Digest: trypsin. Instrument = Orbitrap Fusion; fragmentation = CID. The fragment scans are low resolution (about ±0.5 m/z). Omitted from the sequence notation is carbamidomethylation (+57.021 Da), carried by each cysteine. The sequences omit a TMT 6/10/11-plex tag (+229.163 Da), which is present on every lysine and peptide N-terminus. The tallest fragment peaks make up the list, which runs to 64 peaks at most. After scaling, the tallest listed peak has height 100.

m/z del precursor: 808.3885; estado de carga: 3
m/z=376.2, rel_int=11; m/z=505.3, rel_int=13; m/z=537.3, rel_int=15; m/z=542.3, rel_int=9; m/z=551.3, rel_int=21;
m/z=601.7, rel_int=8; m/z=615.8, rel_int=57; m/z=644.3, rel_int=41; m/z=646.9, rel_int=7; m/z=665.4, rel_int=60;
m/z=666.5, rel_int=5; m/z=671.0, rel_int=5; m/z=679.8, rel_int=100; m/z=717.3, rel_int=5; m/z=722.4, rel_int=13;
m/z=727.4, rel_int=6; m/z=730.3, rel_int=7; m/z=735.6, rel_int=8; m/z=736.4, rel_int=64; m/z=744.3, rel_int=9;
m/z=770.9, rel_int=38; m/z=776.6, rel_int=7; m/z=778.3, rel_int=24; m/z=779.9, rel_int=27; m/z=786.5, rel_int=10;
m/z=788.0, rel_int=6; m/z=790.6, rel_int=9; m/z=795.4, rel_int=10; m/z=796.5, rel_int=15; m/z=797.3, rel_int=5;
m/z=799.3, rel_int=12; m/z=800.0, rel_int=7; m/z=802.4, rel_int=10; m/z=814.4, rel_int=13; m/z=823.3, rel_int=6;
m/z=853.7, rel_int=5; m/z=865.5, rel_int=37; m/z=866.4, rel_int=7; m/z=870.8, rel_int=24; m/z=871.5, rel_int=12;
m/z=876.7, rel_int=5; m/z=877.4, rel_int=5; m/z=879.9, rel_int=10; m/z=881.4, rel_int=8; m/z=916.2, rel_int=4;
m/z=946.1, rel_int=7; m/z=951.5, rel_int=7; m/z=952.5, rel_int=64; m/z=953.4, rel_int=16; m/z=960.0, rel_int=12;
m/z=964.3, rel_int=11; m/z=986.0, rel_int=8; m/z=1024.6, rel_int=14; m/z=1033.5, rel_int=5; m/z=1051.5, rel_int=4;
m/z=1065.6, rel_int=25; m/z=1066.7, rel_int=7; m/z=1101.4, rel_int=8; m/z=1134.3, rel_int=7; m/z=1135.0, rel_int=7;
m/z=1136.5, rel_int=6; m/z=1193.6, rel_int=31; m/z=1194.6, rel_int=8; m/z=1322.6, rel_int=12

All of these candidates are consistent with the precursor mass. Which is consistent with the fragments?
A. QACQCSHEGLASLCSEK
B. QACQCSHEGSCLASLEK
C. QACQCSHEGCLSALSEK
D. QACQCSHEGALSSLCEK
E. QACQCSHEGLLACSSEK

Option D. The b and y ions that match come to 22 for A, 18 for B, 19 for C, 27 for D and 19 for E.

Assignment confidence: 99%
Peak labels:
679.8: b10²⁺
736.4: b11²⁺
952.5: y6
665.4: y3
615.8: b8²⁺
644.3: b9²⁺
770.9: b12-H2O²⁺
865.5: y5
1193.6: y9
779.9: b12²⁺
1065.6: y7
870.8: b14-H2O²⁺
778.3: y4
551.3: b7²⁺
953.4: y6 isotope
1024.6: b16²⁺ or y16-H2O²⁺
814.4: b13-H2O²⁺
505.3: y2
1322.6: y10
960.0: b15²⁺
964.3: b6
376.2: y1
879.9: b14²⁺
802.4: precursor-H2O³⁺
1194.6: y9 isotope
1101.4: b7
866.4: y5 isotope
730.3: y11²⁺
1066.7: y7 isotope
823.3: b13²⁺
727.4: b11-H2O²⁺
1136.5: y8
1033.5: y16²⁺
666.5: y3 isotope
877.4: b5
717.3: b4